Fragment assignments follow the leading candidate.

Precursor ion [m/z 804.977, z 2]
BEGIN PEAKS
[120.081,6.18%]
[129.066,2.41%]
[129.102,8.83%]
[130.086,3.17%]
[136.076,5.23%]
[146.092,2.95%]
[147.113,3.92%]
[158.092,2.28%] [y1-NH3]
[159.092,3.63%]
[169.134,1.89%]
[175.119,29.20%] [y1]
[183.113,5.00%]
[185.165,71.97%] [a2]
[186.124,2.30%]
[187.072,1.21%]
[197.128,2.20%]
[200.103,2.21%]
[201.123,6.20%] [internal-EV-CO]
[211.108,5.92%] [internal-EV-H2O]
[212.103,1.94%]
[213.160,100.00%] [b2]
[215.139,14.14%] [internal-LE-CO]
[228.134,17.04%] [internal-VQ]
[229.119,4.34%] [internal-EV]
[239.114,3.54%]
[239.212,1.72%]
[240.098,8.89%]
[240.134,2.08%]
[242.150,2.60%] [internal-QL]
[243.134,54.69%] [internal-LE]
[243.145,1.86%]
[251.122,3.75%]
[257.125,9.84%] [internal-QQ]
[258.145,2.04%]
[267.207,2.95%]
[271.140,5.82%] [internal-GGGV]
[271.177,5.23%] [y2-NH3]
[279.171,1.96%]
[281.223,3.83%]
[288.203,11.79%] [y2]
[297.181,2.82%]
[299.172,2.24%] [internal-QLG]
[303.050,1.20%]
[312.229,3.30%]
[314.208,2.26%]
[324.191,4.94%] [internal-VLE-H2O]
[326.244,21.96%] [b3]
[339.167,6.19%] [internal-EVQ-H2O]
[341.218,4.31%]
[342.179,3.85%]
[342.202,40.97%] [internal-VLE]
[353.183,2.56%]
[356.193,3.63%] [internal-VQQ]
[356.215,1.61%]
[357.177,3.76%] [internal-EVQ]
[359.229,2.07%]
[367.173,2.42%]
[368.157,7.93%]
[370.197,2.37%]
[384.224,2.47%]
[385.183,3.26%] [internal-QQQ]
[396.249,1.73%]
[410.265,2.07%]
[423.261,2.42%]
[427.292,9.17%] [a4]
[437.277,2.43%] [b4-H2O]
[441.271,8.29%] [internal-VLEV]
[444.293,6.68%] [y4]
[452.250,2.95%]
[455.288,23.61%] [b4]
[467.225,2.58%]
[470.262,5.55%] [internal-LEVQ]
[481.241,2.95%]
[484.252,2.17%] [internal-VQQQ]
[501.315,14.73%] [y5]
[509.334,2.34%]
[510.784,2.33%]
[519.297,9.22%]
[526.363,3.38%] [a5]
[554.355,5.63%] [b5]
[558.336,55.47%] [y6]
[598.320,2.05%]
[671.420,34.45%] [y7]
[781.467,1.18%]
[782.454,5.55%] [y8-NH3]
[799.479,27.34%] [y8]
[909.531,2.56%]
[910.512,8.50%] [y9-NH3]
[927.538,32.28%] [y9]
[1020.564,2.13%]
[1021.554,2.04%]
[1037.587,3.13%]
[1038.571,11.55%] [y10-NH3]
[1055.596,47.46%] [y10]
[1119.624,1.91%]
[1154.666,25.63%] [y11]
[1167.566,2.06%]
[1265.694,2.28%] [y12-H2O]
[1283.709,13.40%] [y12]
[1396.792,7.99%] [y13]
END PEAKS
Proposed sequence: LVLEVQQQLGGGVIR (0.99)
Elemental formula: C71H125N21O21; Theoretical neutral mass: 1607.9359 Da; Explained intensity: 82%; Cleavages seen: 12 of 14; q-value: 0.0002; Protein match: ATP synthase subunit beta (atpD, A0A191W7F8); Taxon: Vibrio anguillarum

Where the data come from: Species of origin: Vibrio anguillarum. The enzyme used for digestion was trypsin. Acquisition: HCD on Q Exactive.